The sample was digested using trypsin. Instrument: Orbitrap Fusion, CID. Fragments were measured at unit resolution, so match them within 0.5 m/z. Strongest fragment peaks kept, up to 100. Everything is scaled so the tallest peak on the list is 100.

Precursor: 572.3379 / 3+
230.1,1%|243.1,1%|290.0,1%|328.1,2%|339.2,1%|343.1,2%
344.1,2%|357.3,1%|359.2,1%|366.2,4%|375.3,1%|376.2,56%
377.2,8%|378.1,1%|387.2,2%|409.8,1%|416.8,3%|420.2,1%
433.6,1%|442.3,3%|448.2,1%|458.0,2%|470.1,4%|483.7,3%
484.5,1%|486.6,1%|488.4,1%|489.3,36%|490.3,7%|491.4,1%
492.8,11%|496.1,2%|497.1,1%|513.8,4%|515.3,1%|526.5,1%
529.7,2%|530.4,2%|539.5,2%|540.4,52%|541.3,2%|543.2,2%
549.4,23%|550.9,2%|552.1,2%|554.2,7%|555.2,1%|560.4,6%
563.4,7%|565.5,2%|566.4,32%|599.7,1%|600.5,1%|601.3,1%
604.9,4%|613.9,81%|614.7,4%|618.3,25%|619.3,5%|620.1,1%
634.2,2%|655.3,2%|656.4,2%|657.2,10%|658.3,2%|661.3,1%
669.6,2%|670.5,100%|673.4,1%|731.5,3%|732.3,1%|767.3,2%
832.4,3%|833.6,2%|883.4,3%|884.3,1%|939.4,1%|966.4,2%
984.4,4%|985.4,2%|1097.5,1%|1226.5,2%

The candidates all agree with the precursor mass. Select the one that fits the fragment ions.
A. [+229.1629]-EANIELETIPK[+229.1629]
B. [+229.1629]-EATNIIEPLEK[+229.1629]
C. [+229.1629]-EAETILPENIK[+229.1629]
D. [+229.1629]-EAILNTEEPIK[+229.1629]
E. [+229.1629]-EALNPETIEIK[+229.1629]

E, sequence [+229.1629]-EALNPETIEIK[+229.1629]. Match counts for b and y ions: 5 for A, 4 for B, 5 for C, 7 for D and 15 for E.

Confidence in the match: 0.99
Matched peaks: 366.2 = y4^2, 376.2 = y1, 377.2 = y1 iso1, 416.8 = y5^2, 442.3 = b6^2, 483.7 = b7-H2O^2, 489.3 = y2, 490.3 = y2 iso1, 492.8 = b7^2, 540.4 = b8-H2O^2, 543.2 = b3, 549.4 = b8^2, 566.4 = precursor-H2O^3, 604.9 = b9-H2O^2, 613.9 = b9^2, 618.3 = y3, 619.3 = y3 iso1, 634.2 = y9-H2O^2, 657.2 = b4, 658.3 = b4 iso1, 670.5 = b10^2, 731.5 = y4, 732.3 = y4 iso1, 832.4 = y5, 833.6 = y5 iso1, 883.4 = b6, 884.3 = b6 iso1, 966.4 = b7-H2O, 984.4 = b7, 985.4 = b7 iso1, 1226.5 = b9